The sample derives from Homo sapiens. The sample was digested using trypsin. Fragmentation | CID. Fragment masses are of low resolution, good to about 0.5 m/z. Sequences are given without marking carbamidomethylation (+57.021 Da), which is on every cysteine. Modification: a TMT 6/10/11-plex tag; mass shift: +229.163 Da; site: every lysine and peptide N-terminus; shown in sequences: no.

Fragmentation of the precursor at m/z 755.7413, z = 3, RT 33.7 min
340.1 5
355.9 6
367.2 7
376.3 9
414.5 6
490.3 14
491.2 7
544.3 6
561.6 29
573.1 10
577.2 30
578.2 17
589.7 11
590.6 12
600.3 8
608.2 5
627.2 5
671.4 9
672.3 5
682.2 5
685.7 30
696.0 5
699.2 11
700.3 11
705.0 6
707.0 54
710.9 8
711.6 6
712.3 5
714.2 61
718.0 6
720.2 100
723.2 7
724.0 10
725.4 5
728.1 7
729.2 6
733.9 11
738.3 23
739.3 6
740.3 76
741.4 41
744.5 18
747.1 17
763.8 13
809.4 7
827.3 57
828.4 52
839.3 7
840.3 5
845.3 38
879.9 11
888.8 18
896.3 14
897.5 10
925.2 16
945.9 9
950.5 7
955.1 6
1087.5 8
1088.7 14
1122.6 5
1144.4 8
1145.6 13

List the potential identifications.
HPYTVPYGPQGVYSNK
ID confidence: high
Not ruled out: n/a

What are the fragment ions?
367.2 is b1; 376.3 is y1; 490.3 is y2; 544.3 is b7(2+); 561.6 is y8(2+); 573.1 is b8(2+); 577.2 is y3; 589.7 is y9(2+); 627.2 is b3; 671.4 is y10(2+); 685.7 is b10(2+); 714.2 is b11(2+); 720.2 is y11(2+); 723.2 is y4-NH3; 728.1 is b4; 740.3 is y4; 741.4 is y4 iso1; 763.8 is b12(2+); 809.4 is b5-H2O; 827.3 is b5; 839.3 is y5; 845.3 is b13(2+); 879.9 is b14-NH3(2+) or b14-H2O(2+); 888.8 is b14(2+); 896.3 is y6; 945.9 is b15(2+); 1087.5 is b7; 1144.4 is b8

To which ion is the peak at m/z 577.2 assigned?
m/z 577.2, ion y3, the last 3 residues (SNK), charge 1+.

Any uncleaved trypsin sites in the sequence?
Zero missed sites.

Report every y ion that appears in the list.
y1, y2, y3, y4, y5, y6, y8, y9, y10 and y11.